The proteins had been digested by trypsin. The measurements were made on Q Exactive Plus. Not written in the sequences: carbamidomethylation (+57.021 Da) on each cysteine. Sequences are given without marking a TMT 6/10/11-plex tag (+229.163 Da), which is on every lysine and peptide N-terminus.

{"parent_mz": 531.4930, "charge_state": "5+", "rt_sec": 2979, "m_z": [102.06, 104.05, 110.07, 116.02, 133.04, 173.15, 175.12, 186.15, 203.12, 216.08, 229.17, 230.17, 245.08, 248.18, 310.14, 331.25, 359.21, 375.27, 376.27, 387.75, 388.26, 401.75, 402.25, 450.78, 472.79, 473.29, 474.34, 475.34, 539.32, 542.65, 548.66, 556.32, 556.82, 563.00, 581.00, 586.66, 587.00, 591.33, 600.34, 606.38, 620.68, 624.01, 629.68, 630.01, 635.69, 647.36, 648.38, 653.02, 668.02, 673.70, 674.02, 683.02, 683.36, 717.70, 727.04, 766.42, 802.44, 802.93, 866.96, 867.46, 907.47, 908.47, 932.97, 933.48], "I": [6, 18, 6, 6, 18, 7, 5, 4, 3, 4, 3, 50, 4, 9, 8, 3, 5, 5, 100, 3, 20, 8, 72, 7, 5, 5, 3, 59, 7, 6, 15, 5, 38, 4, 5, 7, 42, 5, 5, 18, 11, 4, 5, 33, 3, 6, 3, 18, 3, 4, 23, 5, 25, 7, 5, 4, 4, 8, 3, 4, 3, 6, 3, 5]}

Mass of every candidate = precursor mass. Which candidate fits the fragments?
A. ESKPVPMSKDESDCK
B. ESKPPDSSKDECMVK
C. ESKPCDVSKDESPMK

The answer is B, ESKPPDSSKDECMVK. Number of matched b and y ions: 4 for A, 14 for B and 4 for C.

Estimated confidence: 99%
Annotated peaks: 102.06 immonium E, 104.05 immonium M, 133.04 immonium C(cam), 230.17 tag ion, 245.08 internal-DE, 310.14 internal-PPD, 359.21 b1+, 376.27 y1+, 402.25 b3++, 450.78 b4++, 473.29 internal-KD, 475.34 y2+, 548.66 b9+++, 556.82 b6++, 587.00 b10+++, 591.33 b7-H2O++, 600.34 b7++, 606.38 y3+, 630.01 b11+++, 647.36 internal-DSSK, 683.36 b12+++, 727.04 b13+++, 766.42 y4+